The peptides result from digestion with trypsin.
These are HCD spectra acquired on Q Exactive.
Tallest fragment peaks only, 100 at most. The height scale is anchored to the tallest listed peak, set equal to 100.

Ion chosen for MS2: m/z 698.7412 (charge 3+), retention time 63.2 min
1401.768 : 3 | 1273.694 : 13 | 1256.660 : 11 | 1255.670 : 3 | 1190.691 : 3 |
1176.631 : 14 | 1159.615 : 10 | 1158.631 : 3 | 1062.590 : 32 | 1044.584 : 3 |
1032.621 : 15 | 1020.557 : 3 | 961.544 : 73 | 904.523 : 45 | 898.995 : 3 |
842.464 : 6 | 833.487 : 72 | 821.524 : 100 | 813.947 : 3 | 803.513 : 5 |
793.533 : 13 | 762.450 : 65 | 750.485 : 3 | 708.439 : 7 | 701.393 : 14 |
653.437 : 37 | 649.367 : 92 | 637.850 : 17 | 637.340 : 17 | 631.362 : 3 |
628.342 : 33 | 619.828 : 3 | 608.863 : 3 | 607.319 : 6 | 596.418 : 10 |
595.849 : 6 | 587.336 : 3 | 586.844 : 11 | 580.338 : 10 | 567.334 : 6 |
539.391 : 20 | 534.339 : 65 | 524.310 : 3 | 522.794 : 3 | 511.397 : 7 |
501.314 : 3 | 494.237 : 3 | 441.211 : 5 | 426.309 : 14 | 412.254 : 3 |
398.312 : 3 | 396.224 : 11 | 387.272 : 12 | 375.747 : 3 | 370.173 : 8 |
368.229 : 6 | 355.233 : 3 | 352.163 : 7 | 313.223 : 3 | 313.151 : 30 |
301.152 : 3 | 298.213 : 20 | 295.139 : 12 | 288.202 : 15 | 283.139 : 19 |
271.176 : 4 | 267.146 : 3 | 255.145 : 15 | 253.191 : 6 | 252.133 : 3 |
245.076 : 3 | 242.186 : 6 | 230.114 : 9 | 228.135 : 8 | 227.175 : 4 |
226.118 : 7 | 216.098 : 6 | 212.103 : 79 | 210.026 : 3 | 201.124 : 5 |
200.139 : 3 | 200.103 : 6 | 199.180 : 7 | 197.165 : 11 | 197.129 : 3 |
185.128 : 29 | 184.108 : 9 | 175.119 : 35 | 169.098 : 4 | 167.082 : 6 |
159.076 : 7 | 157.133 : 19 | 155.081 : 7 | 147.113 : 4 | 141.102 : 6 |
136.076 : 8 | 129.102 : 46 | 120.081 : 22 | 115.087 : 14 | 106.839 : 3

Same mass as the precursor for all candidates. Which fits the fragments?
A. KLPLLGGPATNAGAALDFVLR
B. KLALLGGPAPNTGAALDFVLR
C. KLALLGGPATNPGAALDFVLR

B

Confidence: high, 99%
Explained peaks: 120.081 F immonium, 141.102 internal-PA-CO, 155.081 internal-GP, 157.133 internal-LA-CO, 159.076 internal-TG, 169.098 internal-PA, 175.119 y1, 184.108 internal-PN-CO, 185.128 internal-LA, 199.180 internal-LL-CO, 200.103 internal-GAA, 212.103 internal-PN, 216.098 internal-NT, 226.118 internal-GPA, 227.175 internal-LL, 228.135 internal-LGG, 230.114 internal-TGA, 242.186 b2, 271.176 y2-NH3, 283.139 internal-APN, 288.202 y2, 295.139 internal-PNT-H2O, 298.213 internal-LAL, 301.152 internal-TGAA, 313.151 internal-PNT, 313.223 b3, 355.233 internal-ALLG, 370.173 internal-PNTG, 375.747 b8^2+, 387.272 y3, 398.312 a4, 426.309 b4, 441.211 internal-PNTGA, 511.397 a5, 522.794 y10-H2O^2+, 534.339 y4, 539.391 b5, 567.334 b12^2+, 586.844 b13-H2O^2+, 587.336 b13-NH3^2+, 595.849 b13^2+, 596.418 b6, 628.342 y12-H2O^2+, 631.362 b14^2+, 637.340 y12^2+, 649.367 y5, 653.437 b7, 750.485 b8, 762.450 y6, 793.533 a9, 803.513 b9-H2O, 821.524 b9, 833.487 y7, 904.523 y8, 961.544 y9, 1032.621 b11, 1044.584 y10-H2O, 1062.590 y10, 1158.631 y11-H2O, 1159.615 y11-NH3, 1176.631 y11, 1190.691 b13, 1255.670 y12-H2O, 1256.660 y12-NH3, 1273.694 y12